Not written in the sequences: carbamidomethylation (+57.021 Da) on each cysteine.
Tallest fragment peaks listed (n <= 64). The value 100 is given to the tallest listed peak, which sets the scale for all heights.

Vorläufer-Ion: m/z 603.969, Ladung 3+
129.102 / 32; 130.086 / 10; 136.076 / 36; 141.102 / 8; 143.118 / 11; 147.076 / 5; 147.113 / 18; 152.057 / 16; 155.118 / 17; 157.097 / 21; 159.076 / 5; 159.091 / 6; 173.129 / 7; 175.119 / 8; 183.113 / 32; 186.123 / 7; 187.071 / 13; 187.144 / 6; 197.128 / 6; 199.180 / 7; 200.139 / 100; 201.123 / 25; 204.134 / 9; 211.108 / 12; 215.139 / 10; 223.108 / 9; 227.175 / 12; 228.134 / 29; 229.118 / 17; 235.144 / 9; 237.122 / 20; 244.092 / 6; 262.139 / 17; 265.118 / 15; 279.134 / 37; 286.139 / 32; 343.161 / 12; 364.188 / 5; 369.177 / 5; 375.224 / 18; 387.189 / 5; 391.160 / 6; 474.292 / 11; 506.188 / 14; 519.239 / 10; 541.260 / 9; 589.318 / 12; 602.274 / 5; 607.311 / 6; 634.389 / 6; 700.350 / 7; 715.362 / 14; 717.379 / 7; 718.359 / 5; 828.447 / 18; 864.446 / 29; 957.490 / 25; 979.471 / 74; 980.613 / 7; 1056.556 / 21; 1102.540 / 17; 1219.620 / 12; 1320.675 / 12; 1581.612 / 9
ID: none found
Neutral mass: 1808.885 Da

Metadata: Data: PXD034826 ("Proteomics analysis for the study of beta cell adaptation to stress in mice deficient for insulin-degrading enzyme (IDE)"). Origin (species): Mus musculus. Recorded for this sample: strain: NOD; material: pancreatic islets. The proteins were cleaved with trypsin. MS used: timsTOF. Fragments with a clear isotope pattern were recalculated as singly charged ions.